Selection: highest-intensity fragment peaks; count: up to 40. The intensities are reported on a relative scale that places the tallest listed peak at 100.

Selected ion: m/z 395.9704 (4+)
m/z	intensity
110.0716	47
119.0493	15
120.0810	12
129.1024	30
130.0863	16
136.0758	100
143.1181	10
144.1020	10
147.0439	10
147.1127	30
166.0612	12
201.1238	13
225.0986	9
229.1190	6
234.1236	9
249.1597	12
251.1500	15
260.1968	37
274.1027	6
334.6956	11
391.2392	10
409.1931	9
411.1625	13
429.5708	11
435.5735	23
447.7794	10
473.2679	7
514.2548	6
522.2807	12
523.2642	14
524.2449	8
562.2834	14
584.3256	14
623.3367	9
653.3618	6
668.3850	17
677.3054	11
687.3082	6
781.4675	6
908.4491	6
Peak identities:
y1 +K 147.11
y2 +L 260.20
y5 +HRD 668.39
y5(2+) 334.70
y6 +I 781.47
y6(2+) 391.24
y7(2+) +I 447.78
y10(2+) +SAD 584.33
y11(3+) +H 435.57
y12(3+) +I 473.27
b6 687.31
y1-H2O 129.10
y1-NH3 130.09
a2 249.16
internal DI-CO 201.12
internal HS 225.10
internal DI 229.12
internal IH 251.15
internal SAD 274.10
internal HRD 409.19
internal HSAD 411.16
internal IHRD 522.28
imm(H) 110.07
imm(Y) 136.08
Candidate: YIHSADIIHRDLK
Confidence: 99%
Competing matches: none
PTMs: none
Precursor error: +3.4 ppm
Protein's organism: Homo sapiens
Precursor neutral mass: 1579.852 Da
Order not shown by the fragments: S4-D6, H9-D11

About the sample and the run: Taxon: Homo sapiens. Sample details: method: Q Exactive, LC-MS/MS. Digestion: trypsin. The fragments were produced by HCD.